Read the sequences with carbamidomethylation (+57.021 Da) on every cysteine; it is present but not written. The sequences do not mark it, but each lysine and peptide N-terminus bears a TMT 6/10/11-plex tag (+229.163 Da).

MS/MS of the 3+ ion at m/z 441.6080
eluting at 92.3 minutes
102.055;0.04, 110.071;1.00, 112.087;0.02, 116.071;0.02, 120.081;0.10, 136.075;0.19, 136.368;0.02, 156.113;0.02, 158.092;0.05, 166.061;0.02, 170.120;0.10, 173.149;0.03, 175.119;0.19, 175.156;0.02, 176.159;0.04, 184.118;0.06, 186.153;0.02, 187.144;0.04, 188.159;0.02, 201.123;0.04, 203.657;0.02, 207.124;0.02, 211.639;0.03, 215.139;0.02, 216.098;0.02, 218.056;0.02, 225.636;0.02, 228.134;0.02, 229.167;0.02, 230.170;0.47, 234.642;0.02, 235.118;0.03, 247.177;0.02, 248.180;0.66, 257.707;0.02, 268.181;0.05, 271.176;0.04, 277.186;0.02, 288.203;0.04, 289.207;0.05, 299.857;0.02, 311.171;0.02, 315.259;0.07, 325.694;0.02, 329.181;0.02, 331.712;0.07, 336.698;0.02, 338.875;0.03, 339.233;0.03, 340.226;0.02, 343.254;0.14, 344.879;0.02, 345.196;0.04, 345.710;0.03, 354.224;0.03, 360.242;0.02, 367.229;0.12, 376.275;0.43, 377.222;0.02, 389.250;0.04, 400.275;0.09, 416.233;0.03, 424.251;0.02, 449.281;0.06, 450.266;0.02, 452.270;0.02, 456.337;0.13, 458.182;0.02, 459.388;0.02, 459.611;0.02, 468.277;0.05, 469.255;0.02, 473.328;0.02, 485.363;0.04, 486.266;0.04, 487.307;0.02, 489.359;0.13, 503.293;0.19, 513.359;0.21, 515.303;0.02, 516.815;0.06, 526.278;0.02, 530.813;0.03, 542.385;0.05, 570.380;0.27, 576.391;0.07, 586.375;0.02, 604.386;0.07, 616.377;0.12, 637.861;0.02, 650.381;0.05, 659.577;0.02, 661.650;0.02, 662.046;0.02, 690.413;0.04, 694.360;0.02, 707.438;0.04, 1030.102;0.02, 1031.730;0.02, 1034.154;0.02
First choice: ILNHLNTLR
Est. probability: 99%
Other possibilities: none close
Modified residues: only the fixed ones
Molecular formula: C56[13C]4H104N17[15N]O15
Theoretical neutral mass: 1321.8033 Da
Precursor error: -0.9 ppm
Share of listed intensity explained: 44%
Bond coverage: 8 of 8
Protein's organism: Mus musculus
Neutral mass: 1321.802 Da
Order not shown by the fragments: none
Peak annotations:
- y1, 175.119
- y2, 288.203
- y3, 389.250
- y4, 503.293
- y5, 616.377
- y6²⁺, 377.222
- b1, 343.254
- b2, 456.337
- b3, 570.380
- b4, 707.438
- b4²⁺, 354.224
- y1-NH3, 158.092
- y2-NH3, 271.176
- y4-NH3, 486.266
- b4-NH3, 690.413
- b4-NH3²⁺, 345.710
- a1, 315.259
- a3, 542.385
- internal LNT-H2O, 311.171
- internal LNT, 329.181
- imm(H), 110.071
- imm(R-NH3), 112.087
- intact tag, 230.170

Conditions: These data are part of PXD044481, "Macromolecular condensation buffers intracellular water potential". This one is from Mus musculus. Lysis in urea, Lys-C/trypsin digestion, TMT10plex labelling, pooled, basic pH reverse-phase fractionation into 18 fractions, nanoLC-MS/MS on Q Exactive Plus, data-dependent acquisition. Sample details: material: primary lung fibroblasts; tmt channels: control, hypoosmotic, hyperosmotic, low temperature, high temperature (duplicates) mixed in one run. The proteins had been digested by trypsin. For these spectra the fragmentation method was HCD.